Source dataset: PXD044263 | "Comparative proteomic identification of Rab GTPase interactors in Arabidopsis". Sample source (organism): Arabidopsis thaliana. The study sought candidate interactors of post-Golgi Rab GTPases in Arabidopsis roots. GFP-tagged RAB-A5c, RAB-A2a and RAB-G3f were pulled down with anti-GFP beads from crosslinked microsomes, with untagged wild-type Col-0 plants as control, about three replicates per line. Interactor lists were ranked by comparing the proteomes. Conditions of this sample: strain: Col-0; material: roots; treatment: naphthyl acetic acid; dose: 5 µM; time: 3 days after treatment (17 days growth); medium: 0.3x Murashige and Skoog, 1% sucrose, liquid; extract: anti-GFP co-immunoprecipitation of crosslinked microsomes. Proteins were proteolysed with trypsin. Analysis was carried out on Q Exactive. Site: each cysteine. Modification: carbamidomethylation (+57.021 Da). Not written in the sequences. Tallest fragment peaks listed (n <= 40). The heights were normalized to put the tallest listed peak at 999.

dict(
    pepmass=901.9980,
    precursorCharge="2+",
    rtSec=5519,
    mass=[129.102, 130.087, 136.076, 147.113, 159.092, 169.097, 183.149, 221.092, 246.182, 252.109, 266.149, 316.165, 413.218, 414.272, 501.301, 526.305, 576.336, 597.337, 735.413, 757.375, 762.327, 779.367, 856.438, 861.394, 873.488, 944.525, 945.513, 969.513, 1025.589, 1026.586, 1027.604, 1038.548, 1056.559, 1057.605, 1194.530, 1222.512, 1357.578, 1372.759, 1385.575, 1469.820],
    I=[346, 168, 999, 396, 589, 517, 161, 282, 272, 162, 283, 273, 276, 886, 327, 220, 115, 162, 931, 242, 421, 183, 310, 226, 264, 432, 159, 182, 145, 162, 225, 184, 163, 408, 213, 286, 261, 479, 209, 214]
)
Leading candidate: YGLPPAFLACVLSPAVK
Probability correct: 99%
Mass error: +0.8 ppm; Matched intensity: 64%; Observed mass: 1801.981 Da; Stretches of unproven order: Y1-G2, P5-F7, C10-L12, P14-A15
Peaks accounted for: y1+ at 147.11 | y2+ at 246.18 | y4+ at 414.27 | y5+ at 501.30 | y8+ at 873.49 | y9+ at 944.53 | y10+ at 1057.61 | y13+ at 1372.76 | y14+ at 1469.82 | y14++ at 735.41 | b2+ at 221.09 | y1-H2O+ at 129.10 | y1-NH3+ at 130.09 | b3-H2O+ at 316.17 | b4-H2O+ at 413.22 | int(PA) at 169.10 | int(PPA) at 266.15 | int(PPAFL) at 526.31 | int(PPAFLA) at 597.34 | imm. Y at 136.08